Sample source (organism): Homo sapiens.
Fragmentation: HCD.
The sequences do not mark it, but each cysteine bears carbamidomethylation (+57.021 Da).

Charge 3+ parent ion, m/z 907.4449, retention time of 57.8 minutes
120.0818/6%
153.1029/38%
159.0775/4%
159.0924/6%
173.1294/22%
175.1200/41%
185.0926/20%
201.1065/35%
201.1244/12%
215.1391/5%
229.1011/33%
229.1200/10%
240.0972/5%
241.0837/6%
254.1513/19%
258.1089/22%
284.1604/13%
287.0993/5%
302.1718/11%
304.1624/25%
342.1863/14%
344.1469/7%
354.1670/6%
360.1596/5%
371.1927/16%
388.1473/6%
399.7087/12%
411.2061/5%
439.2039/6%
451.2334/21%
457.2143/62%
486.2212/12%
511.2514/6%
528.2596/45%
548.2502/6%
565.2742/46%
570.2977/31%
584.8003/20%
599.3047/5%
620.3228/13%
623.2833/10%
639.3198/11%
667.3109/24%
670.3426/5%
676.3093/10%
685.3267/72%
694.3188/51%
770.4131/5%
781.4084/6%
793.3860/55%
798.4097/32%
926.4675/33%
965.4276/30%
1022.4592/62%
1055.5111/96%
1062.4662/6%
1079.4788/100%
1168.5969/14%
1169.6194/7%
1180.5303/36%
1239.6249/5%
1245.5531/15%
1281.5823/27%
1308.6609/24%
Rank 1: PMLDLDIQELASLTTGGGDVENFER
ID confidence: near certain, 99%
Chemical formula: C116H186N30O43S
Calculated mass: 2719.3011 Da
Intensity explained: 81%
Backbone bonds with an ion: 21 of 24
Source protein: Alpha- and gamma-adaptin-binding protein p34 (AAGAB, Q6PD74)
Location: 240-264
Order taken from the database: P1-M2, S12-L13, G18-D19
Peak labels: immonium F at 120.0818, int AS at 159.0775, int SL-CO at 173.1294, y1 at 175.1200, a2 at 201.1065, int SL at 201.1244, int LT at 215.1391, b2 at 229.1011, int LD at 229.1200, int QE-H2O at 240.0972, int QE at 258.1089, int SLT-H2O at 284.1604, int GGGD at 287.0993, int SLT at 302.1718, y2 at 304.1624, b3 at 342.1863, int DLD at 344.1469, int MLD at 360.1596, int IQE at 371.1927, b4-H2O at 439.2039, y3 at 451.2334, b4 at 457.2143, int DIQE at 486.2212, y4-NH3 at 548.2502, y4 at 565.2742, b5 at 570.2977, b6-H2O at 667.3109, y5-H2O at 676.3093, b6 at 685.3267, y5 at 694.3188, a7 at 770.4131, y6 at 793.3860, b7 at 798.4097, b8 at 926.4675, y8 at 965.4276, y9 at 1022.4592, b9 at 1055.5111, y10 at 1079.4788, b10 at 1168.5969, y11 at 1180.5303, b11 at 1239.6249, y12 at 1281.5823, b12-H2O at 1308.6609